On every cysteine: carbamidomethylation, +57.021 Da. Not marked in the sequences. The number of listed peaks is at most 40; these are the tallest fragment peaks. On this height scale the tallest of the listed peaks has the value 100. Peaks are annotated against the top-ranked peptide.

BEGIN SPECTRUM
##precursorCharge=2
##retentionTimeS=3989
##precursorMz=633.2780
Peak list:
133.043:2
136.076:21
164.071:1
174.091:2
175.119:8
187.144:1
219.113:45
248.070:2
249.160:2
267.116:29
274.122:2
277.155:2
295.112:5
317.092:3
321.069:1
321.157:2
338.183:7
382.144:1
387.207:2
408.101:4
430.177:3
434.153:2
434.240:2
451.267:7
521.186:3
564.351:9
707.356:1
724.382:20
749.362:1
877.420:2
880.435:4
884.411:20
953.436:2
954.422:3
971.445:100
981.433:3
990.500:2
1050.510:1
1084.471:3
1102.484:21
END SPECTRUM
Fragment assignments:
y1: 175.119
y2: 338.183
y3: 451.267
y4: 564.351
y5: 724.382
y6: 884.411
y7: 971.445
y8: 1102.484
b2: 295.112
b3: 382.144
y2-NH3: 321.157
y3-NH3: 434.240
y5-NH3: 707.356
y7-H2O: 953.436
y7-NH3: 954.422
y8-H2O: 1084.471
a2: 267.116
SC internal: 248.070
LY-CO internal: 249.160
CL internal: 274.122
LY internal: 277.155
CC internal: 321.069
CLL internal: 387.207
SCC internal: 408.101
CCL internal: 434.153
SCCL internal: 521.186
imm C(cam): 133.043
imm Y: 136.076
Sequence: YMSCCLLYR
Probability correct: 0.99
Monoisotopic mass: 1264.5403 Da
Precursor mass error: +0.9 ppm
Explained intensity: 80%
Bond coverage: 8 of 8
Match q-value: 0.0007
Measured neutral mass: 1264.541 Da
Stretches of unproven order: none

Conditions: Spermatostyles microdissected from seminal vesicles, sperm removed, solubilised in Laemmli buffer, separated by SDS-PAGE into 4 slices, in-gel trypsin digestion; nanoLC C18 90 min gradient on Orbitrap Fusion Lumos, data-dependent top-20 CID MS/MS. For digestion, trypsin was used. Acquisition was done on Orbitrap Fusion Lumos.